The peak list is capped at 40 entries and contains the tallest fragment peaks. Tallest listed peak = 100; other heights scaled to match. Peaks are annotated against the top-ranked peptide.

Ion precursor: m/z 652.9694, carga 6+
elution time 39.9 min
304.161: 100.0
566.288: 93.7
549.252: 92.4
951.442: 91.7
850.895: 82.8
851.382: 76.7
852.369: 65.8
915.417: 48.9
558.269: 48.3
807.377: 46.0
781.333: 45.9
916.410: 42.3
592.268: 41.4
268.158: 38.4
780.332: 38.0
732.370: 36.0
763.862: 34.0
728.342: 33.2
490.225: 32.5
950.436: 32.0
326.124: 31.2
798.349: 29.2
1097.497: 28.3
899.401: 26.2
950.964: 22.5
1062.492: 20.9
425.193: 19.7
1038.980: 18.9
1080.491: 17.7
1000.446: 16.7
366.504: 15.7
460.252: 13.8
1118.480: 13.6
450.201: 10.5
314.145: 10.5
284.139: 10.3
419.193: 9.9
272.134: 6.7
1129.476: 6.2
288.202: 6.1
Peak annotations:
284.139: internal-PW
304.161: y2
314.145: y5(2+)
366.504: y10(3+)
419.193: y3
450.201: y8(2+)
490.225: y4
549.252: y10(2+)
780.332: y7-H2O
798.349: y7
899.401: y8
950.964: b16(2+)
1000.446: y9
1097.497: y10
Proposed sequence: DLLEHQQSHEGLKQEQPWEDKEMPTTNGHADER (90%)
Elemental formula: C164H250N50O60S | Cleavages seen: 9 of 32 | Protein match: Zinc finger protein 646 (Zfp646, Q6NV66) | Protein's organism: Mus musculus | Residues the ladder does not order: D1-Q16, P17-M23, N27-G28, E32-R33

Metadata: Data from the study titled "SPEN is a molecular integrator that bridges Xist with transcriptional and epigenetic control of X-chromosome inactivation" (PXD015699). The sample comes from Mus musculus. Conditions of this sample: material: nuclear extract; extract: GFP-trap immunoprecipitate. Cleaved with trypsin. MS2 spectra: HCD, acquired on Q Exactive HF-X.